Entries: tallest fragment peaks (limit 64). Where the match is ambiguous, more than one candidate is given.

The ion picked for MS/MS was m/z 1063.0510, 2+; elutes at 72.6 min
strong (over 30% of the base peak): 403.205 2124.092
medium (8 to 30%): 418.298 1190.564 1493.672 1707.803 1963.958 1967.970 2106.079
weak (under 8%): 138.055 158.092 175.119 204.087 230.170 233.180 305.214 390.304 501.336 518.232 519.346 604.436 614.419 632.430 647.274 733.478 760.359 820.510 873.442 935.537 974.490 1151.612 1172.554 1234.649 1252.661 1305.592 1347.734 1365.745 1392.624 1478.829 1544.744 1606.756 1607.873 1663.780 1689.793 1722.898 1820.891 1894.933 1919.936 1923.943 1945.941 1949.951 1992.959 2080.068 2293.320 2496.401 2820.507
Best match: [TMTpro]-LTLTSDESTLIEDGNGR, probability 0.99
Modified residues: a TMTpro tag on the N-terminus
Monoisotopic mass: 2124.0871 Da
Precursor error: +0.2 ppm
Share of listed intensity explained: 48%
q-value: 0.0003
Order taken from the database: E7-S8, G14-G16
Peak identities:
| m/z | ion |
|---|---|
| 175.119 | y1 |
| 403.205 | y4 |
| 518.232 | y5 |
| 647.274 | y6 |
| 760.359 | y7 |
| 873.442 | y8 |
| 974.490 | y9 |
| 1190.564 | y11 |
| 1305.592 | y12 |
| 1392.624 | y13 |
| 1493.672 | y14 |
| 1606.756 | y15 |
| 1707.803 | y16 |
| 418.298 | b1 |
| 519.346 | b2 |
| 632.430 | b3 |
| 733.478 | b4 |
| 820.510 | b5 |
| 935.537 | b6 |
| 1151.612 | b8 |
| 1252.661 | b9 |
| 1365.745 | b10 |
| 1478.829 | b11 |
| 1607.873 | b12 |
| 1722.898 | b13 |
| 158.092 | y1-NH3 |
| 1172.554 | y11-H2O |
| 1689.793 | y16-H2O |
| 501.336 | b2-H2O |
| 614.419 | b3-H2O |
| 1234.649 | b9-H2O |
| 1347.734 | b10-H2O |
| 390.304 | a1 |
| 604.436 | a3 |
| 305.214 | tag ion |

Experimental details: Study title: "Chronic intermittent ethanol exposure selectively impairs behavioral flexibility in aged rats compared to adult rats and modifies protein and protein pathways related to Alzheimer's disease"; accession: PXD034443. Material from Rattus norvegicus was analysed. The sample: material: hippocampus; time: aged (70 weeks old at start); tmt mix: ethanol gavage and water gavage rats; fraction: 18. The digesting enzyme was trypsin. Mass spectrometer: Q Exactive HF.